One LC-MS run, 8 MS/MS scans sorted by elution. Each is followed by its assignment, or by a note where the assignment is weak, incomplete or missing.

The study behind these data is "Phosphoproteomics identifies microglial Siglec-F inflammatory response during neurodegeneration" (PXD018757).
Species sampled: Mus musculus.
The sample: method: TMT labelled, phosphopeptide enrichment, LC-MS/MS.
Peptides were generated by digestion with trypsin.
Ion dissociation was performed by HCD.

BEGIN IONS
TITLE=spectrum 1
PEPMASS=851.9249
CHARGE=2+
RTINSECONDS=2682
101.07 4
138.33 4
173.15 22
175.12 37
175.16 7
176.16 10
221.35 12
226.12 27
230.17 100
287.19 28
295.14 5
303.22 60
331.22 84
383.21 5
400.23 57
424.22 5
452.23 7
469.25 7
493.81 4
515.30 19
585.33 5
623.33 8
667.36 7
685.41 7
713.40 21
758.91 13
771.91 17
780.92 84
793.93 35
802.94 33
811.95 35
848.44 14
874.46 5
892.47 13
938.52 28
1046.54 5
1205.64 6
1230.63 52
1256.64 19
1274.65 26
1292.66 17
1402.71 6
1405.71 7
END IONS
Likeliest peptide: [+229.1629]-TPSPTPQPTS[+79.9663]PQR
Confidence: almost certain, 98%
Mass error: +3.7 ppm
Ion assignments: 101.07 = Imm-Q; 175.12 = y1; 226.12 = PQ internal; 230.17 = tag ion; 303.22 = a1; 331.22 = b1; 383.21 = y3-NH3; 400.23 = y3; 424.22 = PTPQ internal; 469.25 = y4-H3PO4; 515.30 = b3; 667.36 = y6-H3PO4; 685.41 = a5; 713.40 = b5; 802.94 = precursor-H3PO4^2; 892.47 = y8-H3PO4; 938.52 = b7; 1205.64 = b10-H3PO4; 1274.65 = y12-H3PO4

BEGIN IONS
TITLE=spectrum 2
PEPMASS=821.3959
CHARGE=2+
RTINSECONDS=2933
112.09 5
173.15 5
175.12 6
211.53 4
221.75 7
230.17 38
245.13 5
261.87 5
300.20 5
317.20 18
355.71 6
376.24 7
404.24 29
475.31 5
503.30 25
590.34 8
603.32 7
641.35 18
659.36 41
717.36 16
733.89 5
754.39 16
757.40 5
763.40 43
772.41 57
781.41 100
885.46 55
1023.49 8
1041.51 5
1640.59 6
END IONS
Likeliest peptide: [+229.1629]-SSVSS[+79.9663]PANLNNSR
Confidence: almost certain, 98%
Mass error: +3.1 ppm
Ion assignments: 112.09 = Imm-R-NH3; 175.12 = y1; 230.17 = tag ion; 245.13 = y2-NH3; 317.20 = b1; 376.24 = a2; 404.24 = b2; 475.31 = a3; 503.30 = b3; 590.34 = b4; 603.32 = y5; 659.36 = b5-H3PO4; 717.36 = y6; 772.41 = precursor-H3PO4^2; 885.46 = y8; 1041.51 = y10-H3PO4

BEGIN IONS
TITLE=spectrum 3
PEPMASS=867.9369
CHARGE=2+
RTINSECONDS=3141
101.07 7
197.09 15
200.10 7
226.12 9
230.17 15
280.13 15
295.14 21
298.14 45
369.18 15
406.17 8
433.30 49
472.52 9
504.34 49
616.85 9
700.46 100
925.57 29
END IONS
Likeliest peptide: [+42.0106]-ATTAQQS[+79.9663]PQPVAGK[+229.1629]
Confidence: more likely than not, 70%
Alternatives: [+42.0106]-AT[+79.9663]TAQQSPQPVAGK[+229.1629], less likely, 15%; [+42.0106]-ATT[+79.9663]AQQSPQPVAGK[+229.1629], less likely, 5%
Positional isomers that this scan does not fully resolve.
Ion assignments under the best match: 101.07 = Imm-Q; 197.09 = b2-H2O; 200.10 = AQ internal; 226.12 = PQ internal; 230.17 = tag ion; 298.14 = b3-H2O; 369.18 = b4-H2O; 433.30 = y2; 504.34 = y3; 700.46 = y5; 925.57 = y7

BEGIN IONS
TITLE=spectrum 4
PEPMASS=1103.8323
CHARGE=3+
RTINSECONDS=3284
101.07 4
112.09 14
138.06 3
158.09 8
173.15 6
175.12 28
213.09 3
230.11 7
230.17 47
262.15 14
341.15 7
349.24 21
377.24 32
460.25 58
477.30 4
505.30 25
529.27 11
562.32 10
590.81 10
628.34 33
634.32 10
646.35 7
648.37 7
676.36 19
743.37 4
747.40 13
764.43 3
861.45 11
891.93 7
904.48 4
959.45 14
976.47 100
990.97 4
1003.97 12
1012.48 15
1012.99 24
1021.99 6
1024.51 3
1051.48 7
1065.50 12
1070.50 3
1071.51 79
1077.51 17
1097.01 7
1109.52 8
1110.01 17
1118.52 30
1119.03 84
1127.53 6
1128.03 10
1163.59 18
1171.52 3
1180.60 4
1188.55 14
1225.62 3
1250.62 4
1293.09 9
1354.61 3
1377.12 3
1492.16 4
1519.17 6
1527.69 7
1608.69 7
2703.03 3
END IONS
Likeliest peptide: [+229.1629]-FQGNANDPDQNGNNTQSPPSRDVS[+79.9663]PTSR
Confidence: almost certain, 98%
Mass error: +3.1 ppm
Ion assignments: 101.07 = Imm-Q; 112.09 = Imm-R-NH3; 158.09 = y1-NH3; 175.12 = y1; 213.09 = DP internal; 230.11 = TQ internal; 230.17 = tag ion; 262.15 = y2; 341.15 = PDQ internal; 349.24 = a1; 377.24 = b1; 460.25 = y4; 477.30 = a2; 505.30 = b2; 529.27 = y5-H3PO4; 562.32 = b3; 590.81 = y11-H3PO4^2; 628.34 = y6-H3PO4; 634.32 = y12-H3PO4^2; 648.37 = a4; 676.36 = b4; 743.37 = y7-H3PO4; 747.40 = b5; 861.45 = b6; 959.45 = b7-NH3; 976.47 = b7; 1012.48 = y19-H3PO4^2; 1012.99 = y19-H3PO4^2 isotope; 1118.52 = y21-H3PO4^2; 1171.52 = b9-NH3; 1180.60 = y11-H3PO4; 1188.55 = b9

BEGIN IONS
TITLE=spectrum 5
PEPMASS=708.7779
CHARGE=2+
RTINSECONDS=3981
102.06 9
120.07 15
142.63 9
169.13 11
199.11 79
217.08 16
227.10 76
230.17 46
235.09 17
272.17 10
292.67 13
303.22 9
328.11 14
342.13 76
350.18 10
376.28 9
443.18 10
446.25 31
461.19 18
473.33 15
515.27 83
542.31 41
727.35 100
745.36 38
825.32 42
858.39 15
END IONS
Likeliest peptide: [+229.1629]-TDS[+79.9663]PDMPEDT
Confidence: almost certain, 99%
Mass error: +3.2 ppm
Ion assignments: 102.06 = y1-H2O; 120.07 = y1; 199.11 = PE-CO internal; 217.08 = y2-H2O; 227.10 = PE internal; 230.17 = tag ion; 235.09 = y2; 303.22 = a1; 342.13 = PED internal; 443.18 = y4-H2O; 446.25 = b2; 461.19 = y4; 515.27 = b3-H3PO4; 727.35 = b5-H3PO4; 825.32 = b5; 858.39 = b6-H3PO4

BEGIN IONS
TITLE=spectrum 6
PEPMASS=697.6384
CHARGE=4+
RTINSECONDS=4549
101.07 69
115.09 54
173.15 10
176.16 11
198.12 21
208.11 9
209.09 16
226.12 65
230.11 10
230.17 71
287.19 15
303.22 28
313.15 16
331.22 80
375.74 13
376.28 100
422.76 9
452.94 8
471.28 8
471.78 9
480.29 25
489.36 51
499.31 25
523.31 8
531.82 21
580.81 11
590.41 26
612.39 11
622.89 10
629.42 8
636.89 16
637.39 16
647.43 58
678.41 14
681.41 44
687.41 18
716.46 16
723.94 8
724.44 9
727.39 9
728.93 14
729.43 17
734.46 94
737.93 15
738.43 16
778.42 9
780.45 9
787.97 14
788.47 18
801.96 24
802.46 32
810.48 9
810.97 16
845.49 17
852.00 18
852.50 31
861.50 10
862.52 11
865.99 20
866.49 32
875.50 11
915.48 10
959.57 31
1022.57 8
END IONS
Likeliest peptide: [+229.1629]-TPALS[+79.9663]PQRPLTTQQPQSGTLK[+229.1629]
Confidence: almost certain, 99%
Mass error: +5.3 ppm
Ion assignments: 101.07 = Imm-Q; 198.12 = PQ-CO internal; 226.12 = PQ internal; 230.11 = TQ internal; 230.17 = tag ion; 287.19 = y3-NH3^2; 303.22 = a1; 313.15 = PQS internal; 331.22 = b1; 376.28 = y1; 422.76 = y6-H2O^2; 471.28 = y7-H2O^2; 471.78 = y7-NH3^2; 480.29 = y7^2; 489.36 = y2; 499.31 = b3; 531.82 = b8-H3PO4^2; 580.81 = b8^2; 590.41 = y3; 612.39 = b4; 629.42 = y4-H2O; 636.89 = b10-H3PO4^2; 637.39 = b10-H3PO4^2 isotope; 647.43 = y4; 681.41 = b5-H3PO4; 687.41 = b11-H3PO4^2; 716.46 = y5-H2O; 727.39 = b11-H2O^2; 734.46 = y5; 737.93 = b12-H3PO4^2; 738.43 = b12-H3PO4^2 isotope; 801.96 = b13-H3PO4^2; 802.46 = b13-H3PO4^2 isotope; 845.49 = y6-NH3; 862.52 = y6; 865.99 = b14-H3PO4^2; 866.49 = b14-H3PO4^2 isotope; 959.57 = y7

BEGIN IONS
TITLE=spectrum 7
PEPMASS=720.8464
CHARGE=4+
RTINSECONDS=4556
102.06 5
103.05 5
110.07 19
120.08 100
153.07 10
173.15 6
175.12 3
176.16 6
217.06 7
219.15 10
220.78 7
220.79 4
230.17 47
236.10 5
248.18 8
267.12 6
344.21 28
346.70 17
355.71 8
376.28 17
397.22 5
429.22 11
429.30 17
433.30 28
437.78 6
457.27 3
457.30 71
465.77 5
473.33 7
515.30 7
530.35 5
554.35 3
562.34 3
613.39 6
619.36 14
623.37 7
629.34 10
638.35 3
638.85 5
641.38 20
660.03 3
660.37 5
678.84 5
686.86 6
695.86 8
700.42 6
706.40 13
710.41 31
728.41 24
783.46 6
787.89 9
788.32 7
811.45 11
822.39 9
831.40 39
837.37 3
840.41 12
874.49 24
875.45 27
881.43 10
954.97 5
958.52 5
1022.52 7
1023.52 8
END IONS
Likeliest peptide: [+229.1629]-NLPSSM[+15.9949]FVSSDDASRS[+79.9663]PASGEGK[+229.1629]
Confidence: more likely than not, 75%
Alternatives: [+229.1629]-NLPSSM[+15.9949]FVSSDDAS[+79.9663]RSPASGEGK[+229.1629], less likely, 15%; [+229.1629]-NLPSSM[+15.9949]FVSS[+79.9663]DDASRSPASGEGK[+229.1629], less likely, 5%
Positional isomers that this scan does not fully resolve.
Ion assignments under the best match: 102.06 = Imm-E; 120.08 = Imm-F; 230.17 = tag ion; 344.21 = b1; 376.28 = y1; 429.30 = a2; 433.30 = y2; 457.30 = b2; 554.35 = b3; 562.34 = y3; 613.39 = a4; 619.36 = y4; 623.37 = b4-H2O; 629.34 = y11-H3PO4^2; 641.38 = b4; 686.86 = y12-H3PO4^2; 700.42 = a5; 706.40 = y5; 710.41 = b5-H2O; 728.41 = b5; 787.89 = y14-H3PO4^2; 811.45 = b6-CH4SO; 831.40 = y15-H3PO4^2; 874.49 = y7; 875.45 = b6; 958.52 = b7-CH4SO; 1022.52 = b7; 1023.52 = b7 isotope

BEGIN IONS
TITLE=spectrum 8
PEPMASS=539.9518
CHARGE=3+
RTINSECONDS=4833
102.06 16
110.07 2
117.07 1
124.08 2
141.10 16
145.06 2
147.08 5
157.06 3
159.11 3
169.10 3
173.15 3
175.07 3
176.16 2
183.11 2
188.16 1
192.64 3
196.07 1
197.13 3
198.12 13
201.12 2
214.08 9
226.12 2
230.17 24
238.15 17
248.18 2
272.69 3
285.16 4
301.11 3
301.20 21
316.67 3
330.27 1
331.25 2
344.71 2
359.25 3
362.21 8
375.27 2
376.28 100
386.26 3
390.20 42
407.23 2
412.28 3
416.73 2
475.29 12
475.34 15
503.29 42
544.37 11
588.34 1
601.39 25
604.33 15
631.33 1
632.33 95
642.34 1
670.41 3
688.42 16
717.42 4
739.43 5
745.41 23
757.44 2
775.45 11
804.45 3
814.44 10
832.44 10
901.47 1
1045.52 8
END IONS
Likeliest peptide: [+229.1629]-C[+57.0215]IELSSGS[+79.9663]VK[+229.1629]
Confidence: almost certain, 99%
Mass error: +5.3 ppm
Ion assignments: 102.06 = Imm-E; 117.07 = SG-CO internal; 145.06 = SG internal; 147.08 = SS-CO internal; 157.06 = SS-H2O internal; 175.07 = SS internal; 183.11 = LS-H2O internal; 201.12 = LS internal; 230.17 = tag ion; 272.69 = y3-H3PO4^2; 301.20 = y4-H3PO4^2; 344.71 = y5-H3PO4^2; 359.25 = y1-NH3; 362.21 = a1; 376.28 = y1; 390.20 = b1; 475.29 = a2; 475.34 = y2; 503.29 = b2; 544.37 = y3-H3PO4; 601.39 = y4-H3PO4; 604.33 = a3; 632.33 = b3; 642.34 = y3; 688.42 = y5-H3PO4; 717.42 = a4; 745.41 = b4; 775.45 = y6-H3PO4; 804.45 = a5; 814.44 = b5-H2O; 832.44 = b5; 901.47 = b6-H2O; 1045.52 = b8-H3PO4